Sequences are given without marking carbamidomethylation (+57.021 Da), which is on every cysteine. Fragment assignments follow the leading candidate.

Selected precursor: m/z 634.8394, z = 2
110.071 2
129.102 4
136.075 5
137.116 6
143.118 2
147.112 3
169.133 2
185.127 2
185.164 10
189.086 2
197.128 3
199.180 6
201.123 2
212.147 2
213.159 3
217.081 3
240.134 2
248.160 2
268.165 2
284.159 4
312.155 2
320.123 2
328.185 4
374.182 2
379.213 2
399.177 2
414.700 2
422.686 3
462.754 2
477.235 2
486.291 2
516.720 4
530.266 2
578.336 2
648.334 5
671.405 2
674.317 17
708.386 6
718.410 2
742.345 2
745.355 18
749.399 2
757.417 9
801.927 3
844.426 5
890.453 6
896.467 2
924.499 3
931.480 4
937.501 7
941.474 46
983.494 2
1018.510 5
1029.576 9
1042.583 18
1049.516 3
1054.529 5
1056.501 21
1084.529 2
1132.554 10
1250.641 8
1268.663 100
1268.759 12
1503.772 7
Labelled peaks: y1 185.127, b3 379.213, y6 718.410, y8 890.453, y9 1018.510, b10 1084.529, y10 1132.554, precursor 1268.663
Suggested sequence: K(+8.01)NQGDFSLSVR(+10.01) (70%)

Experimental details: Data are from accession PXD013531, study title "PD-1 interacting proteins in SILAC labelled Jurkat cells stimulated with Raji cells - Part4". Material from Homo sapiens was analysed. Sample details: strain: Jurkat T cells with heavy-labelled Raji B cells; material: PD-1-OST affinity-purified complexes from cell lysate; extract: Strep-Tactin affinity purification. The proteins underwent trypsin digestion. Data were collected on Orbitrap Fusion Lumos. Processing: isotope clusters collapsed and converted to charge 1; other peaks left as measured.